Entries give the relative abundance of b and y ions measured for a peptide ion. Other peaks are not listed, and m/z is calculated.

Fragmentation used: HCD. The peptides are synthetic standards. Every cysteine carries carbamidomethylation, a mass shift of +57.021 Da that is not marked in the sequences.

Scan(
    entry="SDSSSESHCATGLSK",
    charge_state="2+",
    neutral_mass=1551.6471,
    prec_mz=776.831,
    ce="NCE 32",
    mzs=[147.113, 203.066, 234.145, 290.098, 347.229, 377.130, 404.250, 437.216, 464.162, 480.732, 505.298, 545.253, 576.335, 588.769, 593.205, 603.720, 632.285, 675.801, 703.778, 733.315, 736.366, 817.296, 873.425, 960.457, 977.327, 1048.364, 1089.499, 1149.411, 1176.531, 1206.433, 1263.563, 1319.517, 1350.595, 1406.549],
    intensities=[319, 313, 873, 156, 95, 56, 280, 67, 35, 114, 269, 61, 223, 243, 59, 29, 302, 1000, 35, 142, 451, 121, 341, 521, 124, 129, 245, 122, 292, 221, 129, 334, 80, 106],
    assignment=["y1", "b2", "y2", "b3", "y3", "b4", "y4", "y8(2+)", "b5", "y9(2+)", "y5", "y10(2+)", "y6", "y11(2+)", "b6", "b12(2+)", "y12(2+)", "y13(2+)", "b14(2+)", "y14(2+)", "y7", "b8", "y8", "y9", "b9", "b10", "y10", "b11", "y11", "b12", "y12", "b13", "y13", "b14"]
)

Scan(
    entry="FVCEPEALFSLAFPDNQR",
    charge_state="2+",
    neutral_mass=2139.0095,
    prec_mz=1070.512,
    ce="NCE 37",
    mzs=[175.119, 247.144, 407.175, 417.220, 629.300, 776.369, 847.406, 1047.522, 1194.590, 1307.674, 1604.807],
    intensities=[211, 255, 252, 950, 1000, 315, 343, 382, 481, 216, 468],
    assignment=["y1", "b2", "b3", "y3", "y5", "y6", "y7", "y9", "y10", "y11", "y14"]
)

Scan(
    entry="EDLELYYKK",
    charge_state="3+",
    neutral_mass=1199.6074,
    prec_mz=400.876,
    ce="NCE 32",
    mzs=[147.113, 219.639, 245.077, 275.208, 301.171, 357.713, 358.161, 422.234, 438.271, 478.776, 536.290, 601.334, 714.419, 843.461],
    intensities=[900, 60, 127, 1000, 317, 178, 162, 60, 898, 48, 20, 895, 358, 240],
    assignment=["y1", "y3(2+)", "b2", "y2", "y4(2+)", "y5(2+)", "b3", "y6(2+)", "y3", "y7(2+)", "y8(2+)", "y4", "y5", "y6"]
)

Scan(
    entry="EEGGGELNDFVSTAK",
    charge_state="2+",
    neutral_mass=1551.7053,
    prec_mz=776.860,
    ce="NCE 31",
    mzs=[147.113, 218.150, 259.092, 316.114, 319.198, 373.135, 406.230, 430.157, 497.764, 505.298, 559.199, 647.817, 652.366, 672.284, 712.339, 767.393, 881.436, 994.520, 1123.563, 1180.584, 1237.606, 1294.627],
    intensities=[209, 215, 291, 46, 282, 32, 1000, 51, 38, 333, 43, 40, 361, 35, 35, 426, 973, 804, 171, 188, 149, 463],
    assignment=["y1", "y2", "b2", "b3", "y3", "b4", "y4", "b5", "y9(2+)", "y5", "b6", "y13(2+)", "y6", "b7", "y14(2+)", "y7", "y8", "y9", "y10", "y11", "y12", "y13"]
)

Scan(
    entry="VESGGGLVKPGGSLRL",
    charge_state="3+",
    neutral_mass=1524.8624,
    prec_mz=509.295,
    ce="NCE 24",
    mzs=[229.118, 316.150, 350.211, 373.172, 414.259, 463.793, 487.215, 520.335, 545.341, 548.846, 577.356, 600.299, 602.362, 605.867, 649.383, 699.415, 713.904, 827.510, 926.578],
    intensities=[207, 18, 34, 2, 15, 20, 1, 9, 2, 25, 46, 7, 5, 100, 1000, 80, 183, 17, 8],
    assignment=["b2", "b3", "y7(2+)", "b4", "y8(2+)", "y9(2+)", "b6", "y10(2+)", "y5", "y11(2+)", "y12(2+)", "b7", "y6", "y13(2+)", "y14(2+)", "y7", "y15(2+)", "y8", "y9"]
)

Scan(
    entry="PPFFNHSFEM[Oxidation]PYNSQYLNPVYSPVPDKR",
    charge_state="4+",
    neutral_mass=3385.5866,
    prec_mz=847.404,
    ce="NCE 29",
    mzs=[175.119, 195.113, 258.150, 303.214, 342.181, 356.211, 370.679, 399.727, 414.195, 418.241, 481.259, 487.730, 489.250, 515.294, 530.793, 552.251, 579.319, 603.293, 614.362, 625.769, 636.341, 674.295, 692.883, 711.415, 713.029, 740.352, 755.827, 762.040, 774.414, 798.447, 812.848, 827.383, 838.444, 856.364, 881.960, 920.393, 938.981, 961.510, 974.452, 1001.925, 1020.513, 1058.467, 1060.579, 1069.039, 1103.495, 1115.489, 1142.557, 1157.631, 1213.549, 1250.530, 1271.674, 1384.758, 1510.646, 1547.822, 1624.689],
    intensities=[111, 17, 25, 805, 37, 128, 39, 119, 130, 11, 121, 44, 35, 288, 9, 377, 487, 42, 30, 776, 135, 49, 41, 664, 73, 94, 148, 13, 61, 632, 251, 81, 48, 167, 71, 456, 156, 1000, 57, 383, 33, 116, 127, 256, 116, 234, 31, 527, 20, 229, 164, 36, 26, 16, 15],
    assignment=["y1", "b2", "y4(2+)", "y2", "b3", "y6(2+)", "b6(2+)", "y7(2+)", "b7(2+)", "y3", "y8(2+)", "b8(2+)", "b4", "y4", "y9(2+)", "b9(2+)", "y10(2+)", "b5", "y5", "b10(2+)", "y11(2+)", "b11(2+)", "y12(2+)", "y6", "y18(3+)", "b6", "b12(2+)", "y19(3+)", "y13(2+)", "y7", "b13(2+)", "b7", "y14(2+)", "b14(2+)", "y15(2+)", "b15(2+)", "y16(2+)", "y8", "b8", "b16(2+)", "y17(2+)", "b17(2+)", "y9", "y18(2+)", "b9", "b18(2+)", "y19(2+)", "y10", "b20(2+)", "b10", "y11", "y12", "b12", "y13", "b13"]
)